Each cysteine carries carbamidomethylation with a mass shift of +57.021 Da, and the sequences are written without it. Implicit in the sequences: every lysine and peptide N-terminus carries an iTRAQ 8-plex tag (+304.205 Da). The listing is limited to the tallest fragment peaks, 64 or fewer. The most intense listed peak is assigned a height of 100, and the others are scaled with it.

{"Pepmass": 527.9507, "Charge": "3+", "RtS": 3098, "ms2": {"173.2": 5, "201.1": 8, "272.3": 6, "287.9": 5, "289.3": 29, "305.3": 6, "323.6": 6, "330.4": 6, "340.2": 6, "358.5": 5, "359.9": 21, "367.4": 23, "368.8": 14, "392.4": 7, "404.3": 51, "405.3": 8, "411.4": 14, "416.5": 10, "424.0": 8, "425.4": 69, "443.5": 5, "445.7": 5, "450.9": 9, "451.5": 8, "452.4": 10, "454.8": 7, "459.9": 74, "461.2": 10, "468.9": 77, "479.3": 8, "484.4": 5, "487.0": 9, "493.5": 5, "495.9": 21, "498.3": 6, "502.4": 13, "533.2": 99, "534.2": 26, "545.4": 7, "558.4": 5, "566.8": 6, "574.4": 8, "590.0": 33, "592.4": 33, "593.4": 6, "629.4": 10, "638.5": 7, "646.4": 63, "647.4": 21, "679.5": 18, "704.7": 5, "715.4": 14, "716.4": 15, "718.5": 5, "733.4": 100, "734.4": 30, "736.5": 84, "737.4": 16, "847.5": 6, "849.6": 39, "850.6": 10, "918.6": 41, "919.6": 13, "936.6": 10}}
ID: SSISGISLEDNR
ID confidence: 0.99
Mods: only the fixed ones
Chemical formula: C58[13C]7H112N19[15N]O25
Precursor error: -0.6 ppm
Matched intensity: 83%
Cleavages seen: 10 of 11
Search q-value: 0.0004
Observed mass: 1580.830 Da
Residues the ladder does not order: N11-R12
Peak labels: y6 at 733.4, y4 at 533.2, b5 at 736.5, b7²⁺ at 468.9, b7-H2O²⁺ at 459.9, b6²⁺ at 425.4, y5 at 646.4, y3 at 404.3, b7-H2O at 918.6, b6 at 849.6, b9²⁺ at 590.0, b3 at 592.4, y6 iso1 at 734.4, y2 at 289.3, y4 iso1 at 534.2, y6²⁺ at 367.4, y9²⁺ at 495.9, b4 at 679.5, b5 iso1 at 737.4, y6-NH3 at 716.4, y6-H2O at 715.4, b7-H2O iso1 at 919.6, b6 iso1 at 850.6, b6-H2O²⁺ at 416.5, b2-H2O at 461.2, b7 at 936.6, y5-NH3 at 629.4, y8²⁺ at 452.4, y9-H2O²⁺ at 487.0, b3-H2O at 574.4, y7²⁺ at 424.0, b2 at 479.3, y3 iso1 at 405.3, b1 at 392.4, b10-H2O²⁺ at 638.5, b3 iso1 at 593.4, b5-H2O at 718.5

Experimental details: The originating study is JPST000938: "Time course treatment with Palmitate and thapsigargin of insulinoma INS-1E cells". Material from Rattus rattus was analysed. Enzymatic digestion was performed using trypsin. The peptide ions were fragmented by CID; the mass spectrometer was LTQ Orbitrap Velos. MS2 resolution: low (0.5 m/z tolerance).